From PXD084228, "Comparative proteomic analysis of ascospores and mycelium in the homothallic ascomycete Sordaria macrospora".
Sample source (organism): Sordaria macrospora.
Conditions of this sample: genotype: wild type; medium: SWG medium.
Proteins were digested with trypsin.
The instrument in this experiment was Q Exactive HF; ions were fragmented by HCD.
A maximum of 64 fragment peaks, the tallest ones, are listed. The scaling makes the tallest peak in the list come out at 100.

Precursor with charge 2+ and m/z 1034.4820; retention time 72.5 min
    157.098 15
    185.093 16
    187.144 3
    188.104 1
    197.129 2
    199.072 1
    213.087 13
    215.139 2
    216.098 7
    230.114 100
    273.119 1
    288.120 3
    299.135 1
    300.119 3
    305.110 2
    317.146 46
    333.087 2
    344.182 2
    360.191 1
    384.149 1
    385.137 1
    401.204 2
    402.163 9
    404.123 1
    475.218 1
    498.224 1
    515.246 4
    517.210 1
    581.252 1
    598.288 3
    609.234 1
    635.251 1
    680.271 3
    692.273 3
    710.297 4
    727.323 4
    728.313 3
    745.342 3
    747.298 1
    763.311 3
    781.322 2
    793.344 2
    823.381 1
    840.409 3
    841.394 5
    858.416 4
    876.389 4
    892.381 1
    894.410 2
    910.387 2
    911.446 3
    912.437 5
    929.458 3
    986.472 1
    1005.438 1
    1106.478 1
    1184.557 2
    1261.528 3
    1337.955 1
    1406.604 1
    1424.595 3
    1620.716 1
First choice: NTGEITELAGC[Carbamidomethyl]DYLTISPN [99%]
PTMs: carbamidomethylation on C11 | Precursor error: +1.4 ppm | Matched intensity: 87% | Backbone bonds with an ion: 12 of 18 | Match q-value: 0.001 | Precursor neutral mass: 2066.949 Da
Peak identities: [(157.10, "SP-CO internal"), (185.09, "SP internal"), (187.14, "IT-CO internal"), (188.10, "a2"), (197.13, "IT-H2O internal"), (199.07, "b2-NH3"), (213.09, "y2-NH3"), (215.14, "IT internal"), (216.10, "b2"), (230.11, "y2"), (273.12, "b3"), (288.12, "TGE internal"), (299.14, "y3-H2O"), (300.12, "y3-NH3"), (317.15, "y3"), (333.09, "GC[Carbamidomethyl]D internal"), (344.18, "EIT internal"), (384.15, "b4-H2O"), (385.14, "b4-NH3"), (401.20, "TGEI internal"), (402.16, "b4"), (404.12, "AGC[Carbamidomethyl]D internal"), (498.22, "b5-NH3"), (515.25, "b5"), (598.29, "b6-H2O"), (727.32, "b7-H2O"), (728.31, "b7-NH3"), (745.34, "b7"), (840.41, "b8-H2O"), (841.39, "b8-NH3"), (858.42, "b8"), (911.45, "b9-H2O"), (912.44, "b9-NH3"), (929.46, "b9"), (986.47, "b10"), (1261.53, "b12"), (1406.60, "b13-H2O"), (1424.60, "b13"), (1620.72, "b15-H2O")]